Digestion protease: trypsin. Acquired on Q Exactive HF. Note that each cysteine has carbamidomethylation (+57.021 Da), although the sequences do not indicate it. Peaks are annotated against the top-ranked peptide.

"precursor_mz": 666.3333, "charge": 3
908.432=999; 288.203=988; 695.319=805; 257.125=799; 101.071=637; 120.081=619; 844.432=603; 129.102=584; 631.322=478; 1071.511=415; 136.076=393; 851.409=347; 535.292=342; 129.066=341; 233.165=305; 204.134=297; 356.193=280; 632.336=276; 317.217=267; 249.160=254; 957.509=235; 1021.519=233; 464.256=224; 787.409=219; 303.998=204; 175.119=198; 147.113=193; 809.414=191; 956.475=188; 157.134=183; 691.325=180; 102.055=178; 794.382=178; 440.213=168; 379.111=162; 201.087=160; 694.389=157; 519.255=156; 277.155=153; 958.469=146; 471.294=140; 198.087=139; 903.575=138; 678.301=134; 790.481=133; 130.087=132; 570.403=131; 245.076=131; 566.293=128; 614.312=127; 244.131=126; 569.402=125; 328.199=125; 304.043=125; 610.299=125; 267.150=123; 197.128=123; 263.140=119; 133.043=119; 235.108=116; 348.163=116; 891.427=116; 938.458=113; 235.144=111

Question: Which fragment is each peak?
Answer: 101.071 a2, 102.055 imm. E, 129.066 b2, 129.102 y1-18, 130.087 y1-17, 133.043 imm. C(cam), 136.076 imm. Y, 147.113 y1, 201.087 int(AE), 204.134 y2, 235.144 int(VY-28), 249.160 int(YL-28), 257.125 b3, 263.140 int(VY), 277.155 int(YL), 317.217 y3, 328.199 a4, 348.163 y6^2+, 356.193 b4, 379.111 int(CAM[Oxidation]), 464.256 y4, 471.294 y5-64, 519.255 b5, 535.292 y5, 631.322 y6-64, 632.336 b6, 678.301 y6-17, 695.319 y6, 787.409 y8-64, 794.382 y7, 844.432 y9-64, 851.409 y8, 908.432 y9, 958.469 b10-18, 1021.519 y10

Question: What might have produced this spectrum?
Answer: {"GAQVYLGSAELGGVCAM[Oxidation]LGK": 0.99}

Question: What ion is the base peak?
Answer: That peak, m/z 908.432, is y9: the last 9 residues (GGVCAMLGK), charge 1+.

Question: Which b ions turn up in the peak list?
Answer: b2, b3, b4, b5 and b6.